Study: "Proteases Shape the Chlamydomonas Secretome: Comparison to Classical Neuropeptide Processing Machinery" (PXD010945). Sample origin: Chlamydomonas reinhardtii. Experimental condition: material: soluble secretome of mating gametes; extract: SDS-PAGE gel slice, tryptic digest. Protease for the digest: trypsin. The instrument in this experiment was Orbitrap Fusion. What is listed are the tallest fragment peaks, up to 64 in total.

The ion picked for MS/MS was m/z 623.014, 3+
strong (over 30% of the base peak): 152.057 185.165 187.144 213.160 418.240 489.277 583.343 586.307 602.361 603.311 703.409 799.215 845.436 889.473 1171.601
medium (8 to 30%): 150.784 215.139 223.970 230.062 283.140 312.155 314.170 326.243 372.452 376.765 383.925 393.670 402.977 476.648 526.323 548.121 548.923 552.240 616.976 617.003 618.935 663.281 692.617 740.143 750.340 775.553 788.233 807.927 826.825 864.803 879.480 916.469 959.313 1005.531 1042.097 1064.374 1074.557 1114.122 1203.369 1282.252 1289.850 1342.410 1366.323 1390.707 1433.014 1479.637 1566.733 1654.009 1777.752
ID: VLLAEVAPGQGETLASGVR
How sure: 99%
PTMs: none
Theoretical neutral mass: 1866.0211 Da
Backbone bonds with an ion: 10 of 18
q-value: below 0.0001
Neutral mass: 1866.020 Da
Stretches of unproven order: V1-L2, A4-E5, V6-A7, G9-Q10, G11-E12, S16-R19
Fragment assignments: 418.240 [y4], 489.277 [y5], 602.361 [y6], 703.409 [y7], 889.473 [y9], 1074.557 [y11], 1171.601 [y12], 586.307 [y12 2+], 213.160 [b2], 326.243 [b3], 526.323 [b5], 185.165 [a2], 283.140 [internal PGQ], 314.170 [internal LAE]